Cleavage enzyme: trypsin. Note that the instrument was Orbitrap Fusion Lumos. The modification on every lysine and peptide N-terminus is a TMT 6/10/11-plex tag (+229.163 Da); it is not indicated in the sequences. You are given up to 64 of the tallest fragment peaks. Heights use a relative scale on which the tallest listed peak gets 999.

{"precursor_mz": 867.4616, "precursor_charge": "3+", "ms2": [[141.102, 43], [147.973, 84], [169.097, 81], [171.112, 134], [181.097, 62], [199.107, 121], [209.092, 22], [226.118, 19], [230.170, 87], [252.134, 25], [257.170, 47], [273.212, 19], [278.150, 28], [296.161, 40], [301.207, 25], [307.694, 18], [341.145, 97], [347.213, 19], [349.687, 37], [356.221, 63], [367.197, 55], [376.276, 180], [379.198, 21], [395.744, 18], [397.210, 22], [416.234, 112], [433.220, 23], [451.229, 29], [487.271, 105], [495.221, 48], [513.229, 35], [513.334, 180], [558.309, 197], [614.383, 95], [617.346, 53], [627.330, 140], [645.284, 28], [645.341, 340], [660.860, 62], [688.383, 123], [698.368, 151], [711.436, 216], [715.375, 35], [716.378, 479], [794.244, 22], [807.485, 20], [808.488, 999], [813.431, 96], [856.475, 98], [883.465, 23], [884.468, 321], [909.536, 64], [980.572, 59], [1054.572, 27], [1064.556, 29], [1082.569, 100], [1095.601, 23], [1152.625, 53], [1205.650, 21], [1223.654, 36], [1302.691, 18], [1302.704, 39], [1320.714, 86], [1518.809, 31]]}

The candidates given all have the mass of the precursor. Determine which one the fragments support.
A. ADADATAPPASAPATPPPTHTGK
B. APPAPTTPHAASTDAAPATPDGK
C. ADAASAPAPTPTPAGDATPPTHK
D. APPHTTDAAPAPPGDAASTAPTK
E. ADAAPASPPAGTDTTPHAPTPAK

Selected: C, ADAASAPAPTPTPAGDATPPTHK. Matched b and y ions per candidate: 4 for A, 3 for B, 25 for C, 2 for D and 6 for E.

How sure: 99%
Marked peaks: 376.28 is y1 | 513.33 is y2 | 257.17 is y2(2+) | 614.38 is y3 | 307.69 is y3(2+) | 711.44 is y4 | 356.22 is y4(2+) | 808.49 is y5 | 909.54 is y6 | 980.57 is y7 | 1095.60 is y8 | 1152.63 is y9 | 1223.65 is y10 | 1320.71 is y11 | 660.86 is y11(2+) | 1518.81 is y13 | 301.21 is b1 | 416.23 is b2 | 487.27 is b3 | 558.31 is b4 | 645.34 is b5 | 716.38 is b6 | 813.43 is b7 | 884.47 is b8 | 1082.57 is b10 | 347.21 is y4-H2O(2+) | 395.74 is y5-H2O(2+) | 1205.65 is y10-H2O | 1302.70 is y11-H2O | 627.33 is b5-H2O | 698.37 is b6-H2O | 1064.56 is b10-H2O | 273.21 is a1 | 617.35 is a5 | 688.38 is a6 | 856.48 is a8 | 1054.57 is a10 | 141.10 is int AP-CO | 169.10 is int AP | 171.11 is int PT-CO | 181.10 is int PT-H2O | 199.11 is int PT | 226.12 is int PAG | 278.15 is int PTP-H2O | 296.16 is int PTP | 341.15 is int PAGD | 367.20 is int PAPT | 397.21 is int PTPT | 433.22 is int PPTH | 513.23 is int PAGDAT | 230.17 is cleaved tag